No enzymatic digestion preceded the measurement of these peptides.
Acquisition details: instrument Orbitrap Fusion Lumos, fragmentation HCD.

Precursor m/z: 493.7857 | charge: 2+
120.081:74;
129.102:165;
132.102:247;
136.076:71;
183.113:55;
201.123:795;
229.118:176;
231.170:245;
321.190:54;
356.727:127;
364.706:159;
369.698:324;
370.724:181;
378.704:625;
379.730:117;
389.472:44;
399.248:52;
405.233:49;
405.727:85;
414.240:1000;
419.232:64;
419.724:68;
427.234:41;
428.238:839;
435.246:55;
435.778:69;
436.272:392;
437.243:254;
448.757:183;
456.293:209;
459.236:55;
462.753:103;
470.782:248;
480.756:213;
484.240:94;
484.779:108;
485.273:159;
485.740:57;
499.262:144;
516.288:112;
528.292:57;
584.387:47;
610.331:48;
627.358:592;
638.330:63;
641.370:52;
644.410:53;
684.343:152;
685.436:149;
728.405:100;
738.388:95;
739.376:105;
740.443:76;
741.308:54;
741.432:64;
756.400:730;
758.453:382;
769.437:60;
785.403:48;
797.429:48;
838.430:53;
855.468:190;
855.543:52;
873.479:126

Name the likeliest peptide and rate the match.
#1 DLNRKEVL (prob. 0.99)

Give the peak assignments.
132.102: y1, 201.123: a2, 229.118: b2, 231.170: y2, 369.698: b6-H2O++, 370.724: y6-H2O++, 378.704: b6++, 379.730: y6++, 399.248: int. NRK, 419.232: b7-H2O++, 419.724: b7-NH3++, 428.238: b7++, 436.272: y7++, 484.779: prec-H2O++, 485.273: prec-NH3++, 499.262: b4, 528.292: int. NRKE, 610.331: b5-NH3, 627.358: b5, 644.410: y5, 728.405: a6, 738.388: b6-H2O, 739.376: b6-NH3, 740.443: y6-H2O, 741.432: y6-NH3, 756.400: b6, 758.453: y6, 855.468: b7

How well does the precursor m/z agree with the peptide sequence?
Expected m/z 493.7851; deviation +1.2 ppm.

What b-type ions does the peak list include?
b2, b4, b5, b6 and b7.

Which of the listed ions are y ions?
y1, y2, y5, y6 and y7.